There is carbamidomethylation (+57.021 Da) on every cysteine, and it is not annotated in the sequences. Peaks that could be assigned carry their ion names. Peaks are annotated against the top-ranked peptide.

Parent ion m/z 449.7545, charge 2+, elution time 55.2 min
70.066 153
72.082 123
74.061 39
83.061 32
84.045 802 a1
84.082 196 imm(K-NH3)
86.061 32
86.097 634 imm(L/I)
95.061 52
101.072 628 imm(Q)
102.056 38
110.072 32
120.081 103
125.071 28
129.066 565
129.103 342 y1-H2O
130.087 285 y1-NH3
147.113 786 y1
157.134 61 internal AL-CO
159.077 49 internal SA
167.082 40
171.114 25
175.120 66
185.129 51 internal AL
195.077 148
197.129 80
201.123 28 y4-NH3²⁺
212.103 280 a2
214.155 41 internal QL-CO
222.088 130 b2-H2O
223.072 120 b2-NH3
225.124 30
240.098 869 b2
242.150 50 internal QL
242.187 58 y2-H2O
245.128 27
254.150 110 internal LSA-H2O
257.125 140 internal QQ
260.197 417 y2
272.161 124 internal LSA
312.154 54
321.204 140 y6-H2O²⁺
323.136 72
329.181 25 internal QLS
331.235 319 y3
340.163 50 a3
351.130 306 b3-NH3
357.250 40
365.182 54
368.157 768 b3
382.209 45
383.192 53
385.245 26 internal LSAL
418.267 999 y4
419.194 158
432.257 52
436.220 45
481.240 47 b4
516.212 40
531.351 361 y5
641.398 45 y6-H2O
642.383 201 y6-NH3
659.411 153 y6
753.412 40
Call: [-17.0265]-QQQLSALK
Confidence: 99%
Elemental formula: C39H67N11O13 | Monoisotopic mass: 897.4920 Da | Error: +2.7 ppm | Intensity explained: 81% | Cleavages seen: 6 of 7 | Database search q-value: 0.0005 | Order taken from the database: Q1-Q2

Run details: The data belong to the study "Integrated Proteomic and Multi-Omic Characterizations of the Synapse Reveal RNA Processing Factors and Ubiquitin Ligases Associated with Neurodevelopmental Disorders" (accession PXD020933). Species listed for the study: Homo sapiens and Mus musculus. Recorded for this sample: material: cortex; genotype: wild type; treatment: immunoprecipitation with anti-CUL3; time: adult; extract: immunoprecipitate. Protein cleavage by trypsin. The peptide ions were fragmented by HCD; the mass spectrometer was Q Exactive.